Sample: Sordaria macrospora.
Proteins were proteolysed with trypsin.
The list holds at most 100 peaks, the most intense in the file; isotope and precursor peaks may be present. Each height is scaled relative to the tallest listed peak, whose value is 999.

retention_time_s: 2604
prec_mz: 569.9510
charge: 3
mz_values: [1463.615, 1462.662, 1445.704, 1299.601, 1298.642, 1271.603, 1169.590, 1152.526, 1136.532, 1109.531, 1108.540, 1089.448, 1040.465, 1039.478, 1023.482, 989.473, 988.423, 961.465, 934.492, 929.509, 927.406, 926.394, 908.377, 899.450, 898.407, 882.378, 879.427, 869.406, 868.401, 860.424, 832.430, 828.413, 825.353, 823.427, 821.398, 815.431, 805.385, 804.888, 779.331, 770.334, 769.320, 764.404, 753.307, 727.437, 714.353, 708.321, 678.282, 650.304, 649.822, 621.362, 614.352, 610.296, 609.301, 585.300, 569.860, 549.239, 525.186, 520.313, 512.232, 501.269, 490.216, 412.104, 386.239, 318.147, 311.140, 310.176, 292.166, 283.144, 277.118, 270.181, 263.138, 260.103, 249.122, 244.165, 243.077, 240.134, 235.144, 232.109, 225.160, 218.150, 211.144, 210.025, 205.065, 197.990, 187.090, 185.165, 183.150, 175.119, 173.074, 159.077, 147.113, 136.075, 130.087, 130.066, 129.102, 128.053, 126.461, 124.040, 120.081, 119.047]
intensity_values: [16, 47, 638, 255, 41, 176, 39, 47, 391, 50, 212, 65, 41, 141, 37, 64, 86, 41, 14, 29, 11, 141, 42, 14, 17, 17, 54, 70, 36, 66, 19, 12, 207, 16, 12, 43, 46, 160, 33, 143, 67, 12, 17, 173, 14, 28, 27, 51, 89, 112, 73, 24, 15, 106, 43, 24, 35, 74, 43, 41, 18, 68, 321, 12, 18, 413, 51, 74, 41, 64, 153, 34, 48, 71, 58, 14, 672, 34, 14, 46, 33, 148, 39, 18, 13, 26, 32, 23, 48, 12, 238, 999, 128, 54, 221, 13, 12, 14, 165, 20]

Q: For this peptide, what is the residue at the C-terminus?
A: Lysine, symbol K.

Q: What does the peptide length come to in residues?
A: It contains 14 residues.

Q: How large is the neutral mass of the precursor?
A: 1706.831 Da, i.e. (m/z − 1.00728) × 3.

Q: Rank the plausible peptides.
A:
1. VYFEGGRYDTPIYK (prob. 0.99)

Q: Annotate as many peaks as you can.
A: 147.113 (y1 +K) | 310.176 (y2 +Y) | 520.313 (y4 +PI) | 621.362 (y5 +T) | 899.450 (y7 +YD) | 1169.590 (y10 +GGR) | 585.300 (y10^2) | 1298.642 (y11 +E) | 649.822 (y11^2) | 1445.704 (y12 +F) | 804.888 (y13^2 +Y) | 263.138 (b2 +VY) | 129.102 (y1-18) | 130.087 (y1-17) | 292.166 (y2-18) | 714.353 (y12-18^2) | 235.144 (a2) | 183.150 (int PI-28) | 211.144 (int PI) | 249.122 (int FE-28) | 277.118 (int FE) | 283.144 (int YF-28) | 311.140 (int YF) | 120.081 (immonium F) | 136.075 (immonium Y) | 805.385 (y13^2 iso1)

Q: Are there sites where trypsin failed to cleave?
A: 1 left uncut: after R7.

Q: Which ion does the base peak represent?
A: The identity of the m/z 136.075 peak is immonium Y: the immonium ion of tyrosine.